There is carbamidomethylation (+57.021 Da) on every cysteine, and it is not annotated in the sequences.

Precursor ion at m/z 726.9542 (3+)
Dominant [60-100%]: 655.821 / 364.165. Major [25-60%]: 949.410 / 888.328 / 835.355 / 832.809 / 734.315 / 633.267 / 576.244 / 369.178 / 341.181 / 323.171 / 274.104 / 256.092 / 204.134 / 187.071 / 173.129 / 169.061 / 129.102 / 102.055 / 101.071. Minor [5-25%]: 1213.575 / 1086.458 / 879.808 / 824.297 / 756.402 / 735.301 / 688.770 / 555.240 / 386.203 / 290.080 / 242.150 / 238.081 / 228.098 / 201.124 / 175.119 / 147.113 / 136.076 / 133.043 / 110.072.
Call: EGSLQCECEHNTTGPDCGK, probability 99%
PTMs: only the fixed ones; Formula: C83H131N27O36S3; Theoretical neutral mass: 2177.8412 Da; Precursor mass error: -0.2 ppm; Source protein: Netrin-G2 (NTNG2, Q96CW9); Position in protein: 300-318; Taxon: Homo sapiens; Neutral mass: 2177.841 Da; Residues whose order the peaks leave open: E1-G2, L4-Q5, C6-E9, P15-D16
Peaks accounted for:
  147.113 y1+
  204.134 y2+
  364.165 y3+
  576.244 y5+
  633.267 y6+
  734.315 y7+
  835.355 y8+
  949.410 y9+
  1086.458 y10+
  832.809 y14++
  187.071 b2+
  274.104 b3+
  129.102 y1-H2O+
  824.297 y14-NH3++
  888.328 y15-NH3++
  169.061 b2-H2O+
  256.092 b3-H2O+
  369.178 b4-H2O+
  102.055 a1+
  173.129 internal SL-CO
  201.124 internal SL
  242.150 internal LQ
  290.080 internal CE
  386.203 internal GSLQ
  101.071 imm. Q
  110.072 imm. H
  133.043 imm. C(cam)

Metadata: Origin (species): Homo sapiens. Experimental condition: run type: fraction series; material: post-mortem brain tissue; clinical group: dementia; fraction: ERLIC fraction 11. The proteins were cleaved with trypsin. Fragmentation was done with HCD.